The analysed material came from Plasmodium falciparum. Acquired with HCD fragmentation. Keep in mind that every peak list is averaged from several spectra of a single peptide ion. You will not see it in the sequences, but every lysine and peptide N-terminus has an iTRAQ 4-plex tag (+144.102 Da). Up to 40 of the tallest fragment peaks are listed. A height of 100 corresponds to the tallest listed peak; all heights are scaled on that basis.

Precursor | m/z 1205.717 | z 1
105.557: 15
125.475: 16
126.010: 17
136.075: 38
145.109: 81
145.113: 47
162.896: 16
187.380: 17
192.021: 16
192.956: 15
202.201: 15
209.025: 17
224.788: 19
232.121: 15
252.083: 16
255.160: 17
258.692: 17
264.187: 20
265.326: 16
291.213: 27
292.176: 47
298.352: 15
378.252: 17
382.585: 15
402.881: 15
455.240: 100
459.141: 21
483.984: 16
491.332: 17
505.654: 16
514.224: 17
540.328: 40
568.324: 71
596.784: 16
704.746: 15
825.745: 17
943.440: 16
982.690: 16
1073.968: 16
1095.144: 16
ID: FYLFLSK
Est. probability: 99%
Formula: C56[13C]6H92N10[15N]2O12
Explained intensity: 47%
Order taken from the database: none
Peak assignments:
m/z 136.075: Imm-Y
m/z 145.109: whole tag
m/z 264.187: a1
m/z 291.213: y1
m/z 292.176: b1
m/z 378.252: y2
m/z 455.240: b2
m/z 491.332: y3
m/z 540.328: a3
m/z 568.324: b3